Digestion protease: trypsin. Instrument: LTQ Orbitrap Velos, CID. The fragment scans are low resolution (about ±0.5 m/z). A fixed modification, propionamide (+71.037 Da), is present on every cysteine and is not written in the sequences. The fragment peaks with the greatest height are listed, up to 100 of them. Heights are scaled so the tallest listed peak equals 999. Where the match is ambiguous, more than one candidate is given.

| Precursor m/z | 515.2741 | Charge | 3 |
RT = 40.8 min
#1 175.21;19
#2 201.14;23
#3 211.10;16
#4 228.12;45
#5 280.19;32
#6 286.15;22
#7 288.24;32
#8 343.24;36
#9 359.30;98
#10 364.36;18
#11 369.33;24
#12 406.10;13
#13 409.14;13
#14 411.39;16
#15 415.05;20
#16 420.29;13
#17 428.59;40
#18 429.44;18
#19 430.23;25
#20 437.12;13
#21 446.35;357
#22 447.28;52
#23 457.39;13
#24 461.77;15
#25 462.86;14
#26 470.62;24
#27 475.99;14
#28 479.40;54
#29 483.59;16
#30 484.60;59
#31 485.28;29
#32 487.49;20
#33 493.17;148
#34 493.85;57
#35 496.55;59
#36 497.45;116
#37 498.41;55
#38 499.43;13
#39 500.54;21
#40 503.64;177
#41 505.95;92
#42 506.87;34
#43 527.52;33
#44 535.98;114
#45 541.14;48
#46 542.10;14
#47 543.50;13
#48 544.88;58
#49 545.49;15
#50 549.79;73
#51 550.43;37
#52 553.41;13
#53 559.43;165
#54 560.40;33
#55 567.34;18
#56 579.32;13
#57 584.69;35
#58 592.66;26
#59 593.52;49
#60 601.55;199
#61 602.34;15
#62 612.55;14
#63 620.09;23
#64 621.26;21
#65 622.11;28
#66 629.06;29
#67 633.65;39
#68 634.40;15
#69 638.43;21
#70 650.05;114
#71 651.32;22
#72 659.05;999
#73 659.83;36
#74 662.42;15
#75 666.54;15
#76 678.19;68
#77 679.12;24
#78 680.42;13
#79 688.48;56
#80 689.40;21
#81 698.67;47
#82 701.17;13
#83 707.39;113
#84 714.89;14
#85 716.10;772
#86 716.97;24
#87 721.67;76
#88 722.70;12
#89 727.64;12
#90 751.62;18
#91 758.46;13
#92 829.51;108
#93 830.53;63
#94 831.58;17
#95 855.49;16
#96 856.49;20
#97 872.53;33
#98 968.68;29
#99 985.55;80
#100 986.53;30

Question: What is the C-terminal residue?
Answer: Arginine, R.

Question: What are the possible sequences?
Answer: INDLRDEELSAIR (confidence 99%)

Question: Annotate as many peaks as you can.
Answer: 228.12 [b2], 288.24 [y2], 343.24 [b3], 359.30 [y3], 446.35 [y4], 447.28 [y4 isotope], 493.17 [b8++], 535.98 [y9-H2O++], 544.88 [y9++], 549.79 [b9++], 559.43 [y5], 560.40 [y5 isotope], 601.55 [y10++], 629.06 [b11++], 650.05 [y11-H2O++], 659.05 [y11++], 688.48 [y6], 689.40 [y6 isotope], 716.10 [y12++], 856.49 [b7], 985.55 [b8], 986.53 [b8 isotope]

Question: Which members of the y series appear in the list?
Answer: y2, y3, y4, y5, y6, y9, y10, y11 and y12.

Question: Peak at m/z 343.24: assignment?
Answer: The signal at m/z 343.24 is annotated b3: the first 3 residues (IND), charge 1+.